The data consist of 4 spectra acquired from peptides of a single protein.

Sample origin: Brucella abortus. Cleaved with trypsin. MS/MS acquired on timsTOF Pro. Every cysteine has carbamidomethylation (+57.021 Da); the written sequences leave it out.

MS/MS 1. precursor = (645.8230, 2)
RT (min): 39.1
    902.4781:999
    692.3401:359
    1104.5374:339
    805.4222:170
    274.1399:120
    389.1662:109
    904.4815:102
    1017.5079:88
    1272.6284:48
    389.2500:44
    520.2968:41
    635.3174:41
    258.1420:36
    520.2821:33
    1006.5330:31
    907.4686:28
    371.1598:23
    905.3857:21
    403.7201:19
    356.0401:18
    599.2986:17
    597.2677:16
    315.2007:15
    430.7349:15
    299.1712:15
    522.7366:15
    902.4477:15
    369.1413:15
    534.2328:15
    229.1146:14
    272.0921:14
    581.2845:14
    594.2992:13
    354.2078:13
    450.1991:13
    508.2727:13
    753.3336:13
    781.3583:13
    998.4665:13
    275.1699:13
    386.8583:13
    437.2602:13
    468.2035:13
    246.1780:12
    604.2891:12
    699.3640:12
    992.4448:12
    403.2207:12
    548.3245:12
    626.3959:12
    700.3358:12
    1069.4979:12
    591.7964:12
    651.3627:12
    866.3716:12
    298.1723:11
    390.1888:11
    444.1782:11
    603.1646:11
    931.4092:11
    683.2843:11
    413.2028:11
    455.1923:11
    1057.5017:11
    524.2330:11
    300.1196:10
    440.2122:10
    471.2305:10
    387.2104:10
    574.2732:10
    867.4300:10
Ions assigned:
274.1399 → b3
300.1196 → int(SDP)
371.1598 → b4-H2O
389.1662 → b4
389.2500 → y3
403.2207 → y7²⁺
413.2028 → int(SDPL)
468.2035 → b5-H2O
520.2968 → y4
581.2845 → b6-H2O
599.2986 → b6
635.3174 → y5
692.3401 → y6
753.3336 → b8-H2O
805.4222 → y7
902.4781 → y8
1017.5079 → y9
1104.5374 → y10
Peptide: SVSDPLGDMLTR (confident, 99%)

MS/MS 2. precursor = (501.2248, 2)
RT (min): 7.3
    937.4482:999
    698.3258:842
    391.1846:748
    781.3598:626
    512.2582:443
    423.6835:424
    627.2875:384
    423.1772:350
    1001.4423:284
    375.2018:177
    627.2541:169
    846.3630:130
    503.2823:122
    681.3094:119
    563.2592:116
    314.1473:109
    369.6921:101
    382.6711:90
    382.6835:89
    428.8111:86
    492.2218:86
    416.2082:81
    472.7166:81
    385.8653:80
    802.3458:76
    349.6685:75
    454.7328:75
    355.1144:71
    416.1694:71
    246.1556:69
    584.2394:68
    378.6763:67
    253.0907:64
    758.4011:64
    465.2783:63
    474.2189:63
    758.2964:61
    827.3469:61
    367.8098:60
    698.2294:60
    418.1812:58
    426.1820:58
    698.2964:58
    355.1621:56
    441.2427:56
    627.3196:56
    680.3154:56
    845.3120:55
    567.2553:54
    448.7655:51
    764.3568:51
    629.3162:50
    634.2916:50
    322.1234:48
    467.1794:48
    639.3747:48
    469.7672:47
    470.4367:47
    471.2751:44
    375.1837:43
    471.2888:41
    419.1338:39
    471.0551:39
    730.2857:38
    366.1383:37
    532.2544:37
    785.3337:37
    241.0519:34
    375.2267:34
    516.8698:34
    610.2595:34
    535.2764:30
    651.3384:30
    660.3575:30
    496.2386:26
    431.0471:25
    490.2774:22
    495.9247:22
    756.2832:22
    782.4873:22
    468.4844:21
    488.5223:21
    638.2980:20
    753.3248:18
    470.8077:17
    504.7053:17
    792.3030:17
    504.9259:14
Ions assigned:
246.1556 → y2
314.1473 → y5²⁺
349.6685 → y6²⁺
375.2018 → y3
391.1846 → y7-CH4SO²⁺
423.1772 → y7²⁺
472.7166 → y8²⁺
492.2218 → precursor-H2O²⁺
512.2582 → y4
563.2592 → b6-CH4SO
610.2595 → y5-NH3
627.2541 → b6
627.2875 → y5
680.3154 → y6-H2O
698.3258 → y6
756.2832 → b7
781.3598 → y7-CH4SO
827.3469 → b8
Peptide: GVM(ox)ADHEAR (confident, 99%)

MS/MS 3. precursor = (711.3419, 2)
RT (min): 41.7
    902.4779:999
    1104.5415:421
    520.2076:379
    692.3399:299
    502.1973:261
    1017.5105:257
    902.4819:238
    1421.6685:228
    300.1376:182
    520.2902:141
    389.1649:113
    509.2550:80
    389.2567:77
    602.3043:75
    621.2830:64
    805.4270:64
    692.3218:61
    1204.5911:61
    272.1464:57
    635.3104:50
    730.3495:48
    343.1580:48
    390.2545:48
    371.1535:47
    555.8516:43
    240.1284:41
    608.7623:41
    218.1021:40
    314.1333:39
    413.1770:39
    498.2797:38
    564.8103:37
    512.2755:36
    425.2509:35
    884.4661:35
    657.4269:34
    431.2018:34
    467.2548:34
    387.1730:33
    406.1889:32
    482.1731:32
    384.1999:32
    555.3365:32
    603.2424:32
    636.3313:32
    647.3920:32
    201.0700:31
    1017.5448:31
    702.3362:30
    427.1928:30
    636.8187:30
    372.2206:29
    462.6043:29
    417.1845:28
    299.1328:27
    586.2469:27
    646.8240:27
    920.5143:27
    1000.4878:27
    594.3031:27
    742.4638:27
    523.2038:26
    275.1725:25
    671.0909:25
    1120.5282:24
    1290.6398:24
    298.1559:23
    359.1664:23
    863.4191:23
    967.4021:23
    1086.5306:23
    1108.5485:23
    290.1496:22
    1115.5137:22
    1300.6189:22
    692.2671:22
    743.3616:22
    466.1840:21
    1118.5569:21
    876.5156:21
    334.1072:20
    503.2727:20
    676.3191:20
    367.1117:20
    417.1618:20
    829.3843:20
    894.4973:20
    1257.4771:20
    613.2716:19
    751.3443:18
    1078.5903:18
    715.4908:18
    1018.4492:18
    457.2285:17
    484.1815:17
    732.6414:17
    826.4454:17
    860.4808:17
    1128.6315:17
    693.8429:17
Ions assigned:
201.0700 → b2-H2O
290.1496 → a3
300.1376 → b3-H2O
372.2206 → y3-NH3
387.1730 → b4-H2O
389.1649 → int(SVSD)
389.2567 → y3
502.1973 → b5-H2O
503.2727 → y4-NH3
509.2550 → y9²⁺
520.2076 → b5
520.2902 → y4
602.3043 → y11²⁺
635.3104 → y5
636.8187 → y12-H2O²⁺
692.3399 → y6
702.3362 → precursor-H2O²⁺
730.3495 → b7
805.4270 → y7
884.4661 → y8-H2O
902.4779 → y8
1000.4878 → y9-NH3
1017.5105 → y9
1086.5306 → y10-H2O
1104.5415 → y10
1290.6398 → y12
Peptide: MSVSDPLGDMLTR (confident, 99%)

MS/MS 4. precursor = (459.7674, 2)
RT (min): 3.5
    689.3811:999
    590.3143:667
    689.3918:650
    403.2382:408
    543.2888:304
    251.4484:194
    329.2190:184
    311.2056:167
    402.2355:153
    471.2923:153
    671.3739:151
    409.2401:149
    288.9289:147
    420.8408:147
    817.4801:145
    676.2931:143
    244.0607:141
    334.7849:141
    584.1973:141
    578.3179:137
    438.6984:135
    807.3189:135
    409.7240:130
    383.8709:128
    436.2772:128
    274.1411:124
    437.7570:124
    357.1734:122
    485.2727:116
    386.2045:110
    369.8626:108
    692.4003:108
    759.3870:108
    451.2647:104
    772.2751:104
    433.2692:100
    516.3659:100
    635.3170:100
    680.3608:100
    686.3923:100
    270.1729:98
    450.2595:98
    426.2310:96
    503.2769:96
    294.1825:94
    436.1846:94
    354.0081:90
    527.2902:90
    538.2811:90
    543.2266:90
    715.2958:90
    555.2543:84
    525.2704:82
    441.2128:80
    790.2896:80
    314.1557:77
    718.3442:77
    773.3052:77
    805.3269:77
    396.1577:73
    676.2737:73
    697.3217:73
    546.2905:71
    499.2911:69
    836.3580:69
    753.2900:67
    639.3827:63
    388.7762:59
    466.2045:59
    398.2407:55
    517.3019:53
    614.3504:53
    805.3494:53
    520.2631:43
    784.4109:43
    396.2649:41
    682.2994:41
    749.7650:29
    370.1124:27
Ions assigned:
311.2056 → b3-H2O
329.2190 → b3
398.2407 → b4-H2O
402.2355 → y4
409.2401 → y8²⁺
485.2727 → y5-H2O
499.2911 → b5-H2O
503.2769 → y5
517.3019 → b5
590.3143 → y6
614.3504 → b6
671.3739 → y7-H2O
689.3811 → y7
817.4801 → y8
Peptide: TKVSTPASK (confident, 99%)

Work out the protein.
Small ribosomal subunit protein uS8 (rpsH, Q57CS2).

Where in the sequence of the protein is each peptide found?
MSVSDPLGDMLTR (1-13), SVSDPLGDMLTR (2-13), TKVSTPASK (23-31), GVMADHEAR (111-119).

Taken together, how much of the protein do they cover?
covered=31; length=132 residues; coverage=23%